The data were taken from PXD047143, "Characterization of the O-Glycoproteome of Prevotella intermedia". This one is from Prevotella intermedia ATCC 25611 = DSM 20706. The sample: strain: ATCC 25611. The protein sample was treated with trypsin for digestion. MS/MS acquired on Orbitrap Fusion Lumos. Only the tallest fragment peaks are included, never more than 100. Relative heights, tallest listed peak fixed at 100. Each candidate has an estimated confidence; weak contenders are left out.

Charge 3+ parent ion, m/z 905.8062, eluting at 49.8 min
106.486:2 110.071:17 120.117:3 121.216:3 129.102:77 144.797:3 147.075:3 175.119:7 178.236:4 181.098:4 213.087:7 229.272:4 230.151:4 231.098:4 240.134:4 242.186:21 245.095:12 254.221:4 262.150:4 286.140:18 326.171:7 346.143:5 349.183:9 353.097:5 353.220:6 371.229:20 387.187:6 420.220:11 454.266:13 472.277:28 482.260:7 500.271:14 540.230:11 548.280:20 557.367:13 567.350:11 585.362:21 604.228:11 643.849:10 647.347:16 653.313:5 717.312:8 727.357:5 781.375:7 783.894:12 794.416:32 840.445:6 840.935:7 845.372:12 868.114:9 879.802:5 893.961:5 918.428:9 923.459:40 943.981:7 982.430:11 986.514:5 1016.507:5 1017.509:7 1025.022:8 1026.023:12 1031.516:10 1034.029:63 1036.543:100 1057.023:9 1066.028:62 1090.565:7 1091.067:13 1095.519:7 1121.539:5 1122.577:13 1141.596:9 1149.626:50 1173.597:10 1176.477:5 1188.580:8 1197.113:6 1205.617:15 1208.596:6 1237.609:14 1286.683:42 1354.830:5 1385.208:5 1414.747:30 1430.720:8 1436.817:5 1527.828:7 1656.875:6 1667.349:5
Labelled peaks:
1036.543: y9
1034.029: y18-CH4SO 2+
1066.028: y18 2+
1149.626: y10
1286.683: y11
923.459: y8
794.416: y7
1414.747: y12
472.277: b4
242.186: b2
585.362: b5
548.280: y5
371.229: b3
110.071: imm(H)
647.347: y6
1205.617: y21-CH4SO 2+
1237.609: y21 2+
1091.067: y19-CH4SO 2+ iso1
454.266: b4-H2O
1122.577: y19 2+
557.367: a5
783.894: b13 2+
245.095: internal PM(ox)
1026.023: b17-H2O 2+
604.228: internal PM(ox)TEE
420.220: y4
567.350: b5-H2O
643.849: y11 2+
868.114: y22 3+
1057.023: y18-H2O 2+
349.183: y3
717.312: internal PM(ox)TEEI
1188.580: b10
1017.509: y17 2+
1527.828: y13
1090.565: y19-CH4SO 2+
213.087: internal ET-H2O
175.119: y1
943.981: y16 2+
353.220: b3-H2O
840.445: b14 2+
1656.875: y14
346.143: internal PM(ox)T
231.098: internal ET
262.150: y2
Best hit: IKETLPM(ox)TEEIQHIIEFVQASSR
Confidence in the match: 99%
Chemical formula: C119H195N31O39S; Precursor mass error: +0.7 ppm; Explained intensity: 70%; Cleavages seen: 21 of 22; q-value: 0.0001; Precursor neutral mass: 2714.397 Da; Stretches of unproven order: T8-E9